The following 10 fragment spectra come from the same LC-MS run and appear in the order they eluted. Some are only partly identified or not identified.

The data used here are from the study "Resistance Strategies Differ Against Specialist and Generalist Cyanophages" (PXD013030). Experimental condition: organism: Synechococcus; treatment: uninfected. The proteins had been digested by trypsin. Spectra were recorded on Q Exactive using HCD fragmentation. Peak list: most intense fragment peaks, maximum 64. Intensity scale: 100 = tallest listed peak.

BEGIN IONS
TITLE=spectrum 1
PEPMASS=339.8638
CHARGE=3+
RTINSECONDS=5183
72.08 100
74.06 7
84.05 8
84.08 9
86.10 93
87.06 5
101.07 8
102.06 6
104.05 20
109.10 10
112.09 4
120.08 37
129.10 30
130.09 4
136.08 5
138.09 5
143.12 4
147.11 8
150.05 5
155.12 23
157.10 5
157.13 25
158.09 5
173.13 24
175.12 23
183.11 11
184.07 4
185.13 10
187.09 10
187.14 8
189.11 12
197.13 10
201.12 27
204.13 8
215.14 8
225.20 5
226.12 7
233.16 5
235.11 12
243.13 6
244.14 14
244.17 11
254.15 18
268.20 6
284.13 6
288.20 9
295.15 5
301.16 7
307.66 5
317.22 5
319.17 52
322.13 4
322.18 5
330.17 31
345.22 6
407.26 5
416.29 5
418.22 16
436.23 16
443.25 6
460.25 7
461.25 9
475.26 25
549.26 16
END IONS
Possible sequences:
1. SLEIVGVGSR picked at isotope +1: firm, 99%
Annotation:
72.08  imm(V)
84.05  imm(E-H2O)
86.10  imm(L/I)
102.06  imm(E)
112.09  imm(R-NH3)
129.10  int VG-CO
157.10  int VG
158.09  y_1-NH3
173.13  a_2
175.12  y_1
183.11  b_2-H2O
201.12  b_2
215.14  int LE-CO
243.13  int LE
244.14  y_2-H2O
301.16  y_3-H2O
319.17  y_3
330.17  b_3
443.25  b_4
475.26  y_5

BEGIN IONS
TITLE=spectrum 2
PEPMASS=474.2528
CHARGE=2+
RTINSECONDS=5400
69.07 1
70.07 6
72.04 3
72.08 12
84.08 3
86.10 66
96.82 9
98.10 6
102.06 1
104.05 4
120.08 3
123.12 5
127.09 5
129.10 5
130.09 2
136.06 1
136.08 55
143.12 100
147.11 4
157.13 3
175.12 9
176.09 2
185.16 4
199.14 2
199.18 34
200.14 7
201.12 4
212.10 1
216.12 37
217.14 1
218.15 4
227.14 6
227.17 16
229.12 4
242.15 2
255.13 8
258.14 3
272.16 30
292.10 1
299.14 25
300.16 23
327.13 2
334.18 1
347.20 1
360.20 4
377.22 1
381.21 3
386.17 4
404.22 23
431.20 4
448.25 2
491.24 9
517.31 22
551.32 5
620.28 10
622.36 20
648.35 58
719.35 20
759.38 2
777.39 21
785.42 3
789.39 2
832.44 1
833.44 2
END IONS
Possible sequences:
1. (cam)-LEMLGTAR: good, 85%
Annotation:
86.10  imm(L/I)
102.06  imm(E)
104.05  imm(M)
143.12  a_1
175.12  y_1
272.16  a_2
300.16  b_2
347.20  y_3
404.22  y_4
431.20  b_3
517.31  y_5
648.35  y_6
759.38  y_7-H2O
777.39  y_7

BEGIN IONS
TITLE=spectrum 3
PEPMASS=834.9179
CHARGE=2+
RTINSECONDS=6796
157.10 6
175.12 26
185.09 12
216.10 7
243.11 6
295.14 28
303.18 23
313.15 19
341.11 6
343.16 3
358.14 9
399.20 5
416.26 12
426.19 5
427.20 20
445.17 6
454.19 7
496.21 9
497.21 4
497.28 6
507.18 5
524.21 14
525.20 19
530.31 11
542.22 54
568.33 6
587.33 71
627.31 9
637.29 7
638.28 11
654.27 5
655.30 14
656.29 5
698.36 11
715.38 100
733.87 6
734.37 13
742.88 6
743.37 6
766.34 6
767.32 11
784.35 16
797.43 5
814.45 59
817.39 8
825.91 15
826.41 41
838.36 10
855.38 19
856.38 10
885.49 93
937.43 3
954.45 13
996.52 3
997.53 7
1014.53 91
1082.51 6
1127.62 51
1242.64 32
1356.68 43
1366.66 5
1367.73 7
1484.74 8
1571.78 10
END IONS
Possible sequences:
1. PSQNDLEAVQGNIQR: firm, 99%
Annotation:
157.10  a_2
175.12  y_1
185.09  b_2
216.10  int SQ
243.11  int QN
295.14  b_3-H2O
303.18  y_2
313.15  b_3
343.16  int NDL
358.14  int QND
399.20  a_4
416.26  y_3
427.20  b_4
445.17  int SQND
524.21  b_5-H2O
525.20  b_5-NH3
530.31  y_4
542.22  b_5
587.33  y_5
627.31  a_6
637.29  b_6-H2O
638.28  b_6-NH3
655.30  b_6
698.36  y_6-NH3
715.38  y_6
733.87  y_13-H2O++
734.37  y_13-NH3++
742.88  y_13++
743.37  y_13++ isotope
766.34  b_7-H2O
767.32  b_7-NH3
784.35  b_7
797.43  y_7-NH3
814.45  y_7
825.91  precursor-H2O++
826.41  precursor-NH3++
838.36  b_8-NH3
855.38  b_8
885.49  y_8
937.43  b_9-NH3
954.45  b_9
996.52  y_9-H2O
1014.53  y_9
1082.51  b_10
1127.62  y_10
1242.64  y_11
1356.68  y_12
1366.66  b_13
1484.74  y_13
1571.78  y_14

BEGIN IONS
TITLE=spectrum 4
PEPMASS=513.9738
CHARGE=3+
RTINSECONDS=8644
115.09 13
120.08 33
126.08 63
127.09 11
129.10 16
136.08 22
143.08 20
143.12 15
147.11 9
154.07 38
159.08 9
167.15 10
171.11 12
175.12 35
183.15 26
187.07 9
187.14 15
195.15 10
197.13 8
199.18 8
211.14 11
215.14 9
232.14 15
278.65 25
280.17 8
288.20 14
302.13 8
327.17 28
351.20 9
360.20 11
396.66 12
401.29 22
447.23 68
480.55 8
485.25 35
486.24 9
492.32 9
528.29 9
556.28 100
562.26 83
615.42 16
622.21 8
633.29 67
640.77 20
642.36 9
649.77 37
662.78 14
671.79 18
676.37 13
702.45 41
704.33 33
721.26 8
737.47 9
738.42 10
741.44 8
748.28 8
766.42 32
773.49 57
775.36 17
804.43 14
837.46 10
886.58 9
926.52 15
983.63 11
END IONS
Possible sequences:
1. RAQEAPIASTLLLR picked at isotope +1: firm, 99%
Annotation:
175.12  y_1
278.65  b_5++
288.20  y_2
327.17  b_6++
401.29  y_3
485.25  b_4
492.32  y_9++
528.29  a_5
556.28  b_5
615.42  y_5
702.45  y_6
738.42  a_7
766.42  b_7
773.49  y_7
837.46  b_8
886.58  y_8
983.63  y_9

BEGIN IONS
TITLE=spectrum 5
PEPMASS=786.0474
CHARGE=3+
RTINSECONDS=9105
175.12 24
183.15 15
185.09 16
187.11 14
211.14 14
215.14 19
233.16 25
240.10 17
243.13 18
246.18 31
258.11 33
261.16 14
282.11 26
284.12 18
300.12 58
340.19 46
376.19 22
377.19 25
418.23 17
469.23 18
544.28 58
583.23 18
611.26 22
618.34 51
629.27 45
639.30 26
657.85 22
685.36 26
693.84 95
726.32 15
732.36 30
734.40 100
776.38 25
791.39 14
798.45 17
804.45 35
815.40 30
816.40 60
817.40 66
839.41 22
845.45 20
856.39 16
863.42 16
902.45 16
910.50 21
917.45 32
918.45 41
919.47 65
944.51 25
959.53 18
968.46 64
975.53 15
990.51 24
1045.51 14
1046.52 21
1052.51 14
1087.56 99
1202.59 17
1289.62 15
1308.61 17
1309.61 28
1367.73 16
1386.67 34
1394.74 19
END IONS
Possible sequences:
1. EIEQEPLEPSDPADSVSLGDVK picked at isotope +2: firm, 99%
Annotation:
183.15  int PL-CO
185.09  int PS
187.11  int SV
211.14  int PL
215.14  a_2
240.10  int EQ-H2O
243.13  b_2
246.18  y_2
258.11  int EQ
282.11  int PSD-H2O
284.12  int DPA
300.12  int PSD
340.19  int EPL
418.23  y_4
469.23  int EPLE
544.28  y_11++
583.23  int PSDPAD
611.26  b_5-H2O
618.34  y_6
629.27  b_5
639.30  int PLEPSD
693.84  y_14++
726.32  b_6
804.45  y_8
839.41  b_7
863.42  y_17++
902.45  y_9-NH3
919.47  y_9
968.46  b_8
990.51  y_10
1087.56  y_11
1202.59  y_12
1289.62  y_13
1386.67  y_14

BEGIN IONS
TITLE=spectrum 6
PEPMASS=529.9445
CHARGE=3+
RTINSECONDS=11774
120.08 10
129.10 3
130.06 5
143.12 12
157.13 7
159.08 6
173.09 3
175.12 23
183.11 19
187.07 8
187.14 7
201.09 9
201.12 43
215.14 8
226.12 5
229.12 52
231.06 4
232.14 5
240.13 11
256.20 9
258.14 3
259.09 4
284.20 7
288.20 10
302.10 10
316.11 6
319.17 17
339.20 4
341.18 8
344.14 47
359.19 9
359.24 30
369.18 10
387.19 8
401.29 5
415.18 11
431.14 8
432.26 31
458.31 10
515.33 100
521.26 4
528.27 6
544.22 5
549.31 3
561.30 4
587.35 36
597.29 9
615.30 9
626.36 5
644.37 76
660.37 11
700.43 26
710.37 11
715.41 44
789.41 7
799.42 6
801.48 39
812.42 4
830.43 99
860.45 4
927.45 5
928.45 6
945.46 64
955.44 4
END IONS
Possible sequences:
1. (cam)-LLEDSLAEEVLSGR: fair, 65%
Annotation:
143.12  a_1
175.12  y_1
232.14  y_2
256.20  a_2
284.20  b_2
319.17  y_3
432.26  y_4
528.27  b_4
597.29  b_5-H2O
615.30  b_5
660.37  y_6
710.37  b_6-H2O
789.41  y_7
799.42  b_7
860.45  y_8
928.45  b_8

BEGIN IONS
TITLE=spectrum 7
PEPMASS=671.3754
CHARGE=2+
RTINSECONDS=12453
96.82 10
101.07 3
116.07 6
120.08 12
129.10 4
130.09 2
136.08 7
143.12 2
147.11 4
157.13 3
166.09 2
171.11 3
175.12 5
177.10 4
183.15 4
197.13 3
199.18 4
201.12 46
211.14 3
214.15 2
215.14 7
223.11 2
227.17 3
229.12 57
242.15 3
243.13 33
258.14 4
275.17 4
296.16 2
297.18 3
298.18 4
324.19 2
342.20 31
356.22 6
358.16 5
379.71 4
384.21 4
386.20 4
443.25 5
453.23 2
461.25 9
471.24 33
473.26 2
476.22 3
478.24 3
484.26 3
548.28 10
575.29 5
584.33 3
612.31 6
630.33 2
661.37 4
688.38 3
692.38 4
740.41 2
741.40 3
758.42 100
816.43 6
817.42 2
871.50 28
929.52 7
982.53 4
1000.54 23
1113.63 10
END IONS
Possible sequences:
1. DLLEIPLSWQK: firm, 99%
Annotation:
101.07  imm(Q)
129.10  y_1-H2O
130.09  y_1-NH3
147.11  y_1
183.15  int IP-CO
199.18  int LL-CO
201.12  a_2
211.14  int IP
215.14  int LE-CO
227.17  int LL
229.12  b_2
243.13  int LE
258.14  y_2-NH3
275.17  y_2
298.18  int PLS
324.19  b_3-H2O
342.20  b_3
356.22  int LLE
379.71  y_6++
443.25  a_4
453.23  b_4-H2O
461.25  y_3
471.24  b_4
548.28  y_4
584.33  b_5
612.31  int PLSWQ
661.37  y_5
740.41  y_6-H2O
758.42  y_6
871.50  y_7
982.53  y_8-H2O
1000.54  y_8
1113.63  y_9

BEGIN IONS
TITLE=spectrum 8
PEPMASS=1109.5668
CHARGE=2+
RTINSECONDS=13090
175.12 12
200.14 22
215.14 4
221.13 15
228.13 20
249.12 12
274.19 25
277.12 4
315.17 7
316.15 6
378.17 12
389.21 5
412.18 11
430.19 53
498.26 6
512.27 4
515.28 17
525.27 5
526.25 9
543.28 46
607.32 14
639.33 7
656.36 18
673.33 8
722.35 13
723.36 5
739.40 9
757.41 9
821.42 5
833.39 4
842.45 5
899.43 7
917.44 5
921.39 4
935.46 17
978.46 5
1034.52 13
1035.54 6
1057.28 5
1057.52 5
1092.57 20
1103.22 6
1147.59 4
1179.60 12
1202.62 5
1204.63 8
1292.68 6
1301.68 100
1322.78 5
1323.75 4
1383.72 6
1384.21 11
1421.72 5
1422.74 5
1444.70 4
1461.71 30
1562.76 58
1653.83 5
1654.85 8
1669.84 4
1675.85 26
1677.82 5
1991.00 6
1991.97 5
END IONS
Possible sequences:
1. (cam)-GISDIITC(cam)PGLVNVDFADVR: tentative, 60%
Annotation:
175.12  y_1
200.14  a_2
215.14  int IT
228.13  b_2
274.19  y_2
315.17  b_3
316.15  int ISD
389.21  y_3
412.18  b_4-H2O
430.19  b_4
515.28  a_5
525.27  b_5-H2O
543.28  b_5
607.32  y_5
656.36  b_6
722.35  y_6
739.40  b_7-H2O
757.41  b_7
821.42  y_7
899.43  b_8-H2O
917.44  b_8
935.46  y_8
1034.52  y_9
1204.63  y_11
1301.68  y_12
1444.70  y_13-NH3
1461.71  y_13
1562.76  y_14
1675.85  y_15
1991.00  y_18

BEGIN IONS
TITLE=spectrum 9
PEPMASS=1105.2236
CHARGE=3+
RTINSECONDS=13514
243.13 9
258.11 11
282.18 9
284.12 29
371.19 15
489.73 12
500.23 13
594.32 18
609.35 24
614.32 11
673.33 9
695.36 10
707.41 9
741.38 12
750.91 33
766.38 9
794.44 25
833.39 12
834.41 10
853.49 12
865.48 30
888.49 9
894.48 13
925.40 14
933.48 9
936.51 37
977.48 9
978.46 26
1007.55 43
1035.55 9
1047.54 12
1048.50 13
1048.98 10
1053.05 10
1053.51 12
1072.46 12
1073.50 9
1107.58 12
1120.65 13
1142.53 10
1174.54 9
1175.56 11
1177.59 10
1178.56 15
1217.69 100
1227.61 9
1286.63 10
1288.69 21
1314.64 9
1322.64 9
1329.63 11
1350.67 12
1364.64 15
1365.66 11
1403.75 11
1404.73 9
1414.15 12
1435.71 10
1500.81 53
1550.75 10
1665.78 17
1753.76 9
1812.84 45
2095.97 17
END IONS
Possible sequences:
1. IEQELGAPAHELFDDFPDAPIAAASLGQVYK picked at isotope +1: firm, 98%
Annotation:
243.13  b_2
258.11  int EQ
282.18  int API
284.12  int PDA
371.19  b_3
500.23  b_4
594.32  y_5
609.35  y_12++
695.36  int PAHELF
707.41  y_6
741.38  b_7
750.91  y_15++
794.44  y_7
833.39  b_15++
865.48  y_8
936.51  y_9
1007.55  y_10
1048.50  b_19++
1120.65  y_11
1175.56  b_11
1217.69  y_12
1286.63  y_24++
1350.67  y_26++
1403.75  y_14
1435.71  b_13
1500.81  y_15
1550.75  b_14
1665.78  b_15
1812.84  b_16
2095.97  b_19

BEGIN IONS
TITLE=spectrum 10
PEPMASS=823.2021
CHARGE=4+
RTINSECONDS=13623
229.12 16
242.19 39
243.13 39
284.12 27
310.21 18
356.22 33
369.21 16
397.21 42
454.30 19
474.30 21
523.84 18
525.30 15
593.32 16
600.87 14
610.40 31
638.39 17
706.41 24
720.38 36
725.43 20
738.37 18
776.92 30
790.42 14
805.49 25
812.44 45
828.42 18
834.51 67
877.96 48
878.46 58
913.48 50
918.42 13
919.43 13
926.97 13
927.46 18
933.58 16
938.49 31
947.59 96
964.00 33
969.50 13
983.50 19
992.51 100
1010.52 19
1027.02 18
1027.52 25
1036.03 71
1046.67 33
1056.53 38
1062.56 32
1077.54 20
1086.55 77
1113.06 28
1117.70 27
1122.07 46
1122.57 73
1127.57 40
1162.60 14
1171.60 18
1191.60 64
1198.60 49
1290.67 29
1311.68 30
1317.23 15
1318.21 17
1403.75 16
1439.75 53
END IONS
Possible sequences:
1. IKPGEIPVLVATSGTAMAIGALAASEDDRPPLK picked at isotope +1: firm, 99%
Annotation:
242.19  b_2
243.13  int EI
284.12  int PGE
310.21  int IPV
397.21  int PGEI
454.30  y_4
474.30  b_9++
523.84  b_10++
525.30  b_5
593.32  int PGEIPV
600.87  b_12-H2O++
610.40  y_5
638.39  b_6
720.38  y_14++
725.43  y_6
776.92  y_15++
812.44  y_16++
834.51  b_8
877.96  y_17++
878.46  y_17++ isotope
913.48  y_18++
947.59  b_9
964.00  y_19++
969.50  y_8
983.50  y_20-H2O++
992.51  y_20++
1010.52  b_31+++
1027.02  y_21-H2O++
1027.52  y_21-NH3++
1036.03  y_21++
1046.67  b_10
1056.53  y_9
1077.54  y_22-H2O++
1086.55  y_22++
1113.06  y_23-H2O++
1117.70  b_11
1122.07  y_23++
1122.57  y_23++ isotope
1127.57  y_10
1162.60  y_24-H2O++
1171.60  y_24++
1198.60  y_11
1311.68  y_12
1439.75  y_14